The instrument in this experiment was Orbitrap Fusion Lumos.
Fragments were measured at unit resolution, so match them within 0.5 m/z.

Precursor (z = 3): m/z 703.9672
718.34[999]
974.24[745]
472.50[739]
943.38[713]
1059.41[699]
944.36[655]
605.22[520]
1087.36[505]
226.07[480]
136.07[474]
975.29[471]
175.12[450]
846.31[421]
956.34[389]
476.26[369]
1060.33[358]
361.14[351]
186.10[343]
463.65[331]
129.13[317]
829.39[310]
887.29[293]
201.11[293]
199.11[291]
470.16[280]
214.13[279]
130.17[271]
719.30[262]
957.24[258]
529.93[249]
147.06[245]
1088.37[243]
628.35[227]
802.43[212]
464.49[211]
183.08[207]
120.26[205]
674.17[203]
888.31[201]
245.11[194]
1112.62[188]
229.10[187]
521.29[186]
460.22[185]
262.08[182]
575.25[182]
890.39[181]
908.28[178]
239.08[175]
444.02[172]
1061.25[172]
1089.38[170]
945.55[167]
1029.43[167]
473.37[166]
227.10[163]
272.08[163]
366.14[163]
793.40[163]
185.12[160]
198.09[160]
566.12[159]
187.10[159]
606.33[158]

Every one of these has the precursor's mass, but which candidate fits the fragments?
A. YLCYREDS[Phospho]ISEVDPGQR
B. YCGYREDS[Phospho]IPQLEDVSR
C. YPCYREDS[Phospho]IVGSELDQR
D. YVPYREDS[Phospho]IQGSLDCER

B, which is YCGYREDS[Phospho]IPQLEDVSR. In terms of matched b and y ions, the counts are 7 for A, 13 for B, 3 for C and 3 for D.

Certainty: confident
Annotation:
| m/z | ion |
|---|---|
| 136.07 | Y immonium |
| 175.12 | y1+ |
| 239.08 | a2+ |
| 245.11 | y2-NH3+ |
| 262.08 | y2+ |
| 361.14 | y3+ |
| 472.50 | y8++ |
| 476.26 | y4+ |
| 575.25 | b9-H2O++ |
| 605.22 | y5+ |
| 606.33 | y5+ 13C |
| 718.34 | y6+ |
| 719.30 | y6+ 13C |
| 829.39 | y7-NH3+ |
| 846.31 | y7+ |
| 887.29 | b7+ |
| 888.31 | b7+ 13C |
| 943.38 | y8+ |
| 956.34 | b8-H3PO4+ |
| 957.24 | b8-H3PO4+ 13C |
| 974.24 | y16++ |